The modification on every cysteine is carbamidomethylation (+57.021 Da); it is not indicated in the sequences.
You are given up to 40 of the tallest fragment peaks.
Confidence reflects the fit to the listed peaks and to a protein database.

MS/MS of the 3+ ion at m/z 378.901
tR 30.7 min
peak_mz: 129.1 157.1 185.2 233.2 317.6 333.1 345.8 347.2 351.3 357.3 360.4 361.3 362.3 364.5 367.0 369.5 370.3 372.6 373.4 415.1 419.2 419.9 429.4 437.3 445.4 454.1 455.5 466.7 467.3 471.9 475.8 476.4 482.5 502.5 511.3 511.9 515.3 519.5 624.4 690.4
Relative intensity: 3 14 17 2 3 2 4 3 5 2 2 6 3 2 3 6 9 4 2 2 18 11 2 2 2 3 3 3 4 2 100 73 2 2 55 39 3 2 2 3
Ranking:
#1 LAIFSKQISK | 0.99
Chemical formula: C53H91N13O14; Calculated mass: 1133.6808 Da; Bond coverage: 5 of 9; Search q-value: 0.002; Neutral mass: 1133.681 Da; Stretches of unproven order: S5-Q7, I8-K10
Explained peaks: 347.2 y(3), 690.4 y(6), 345.8 y(6)^2+, 419.2 y(7)^2+, 475.8 y(8)^2+, 511.3 y(9)^2+, 185.2 b(2), 445.4 b(4), 129.1 y(1)-H2O, 157.1 a(2)

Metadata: Sample conditions: run type: standard; material: synthetic tryptic peptide pool. Tandem mass spectra were obtained on Orbitrap Fusion ETD by means of CID fragmentation. Fragment masses are of low resolution, good to about 0.5 m/z. Material: synthetic peptides.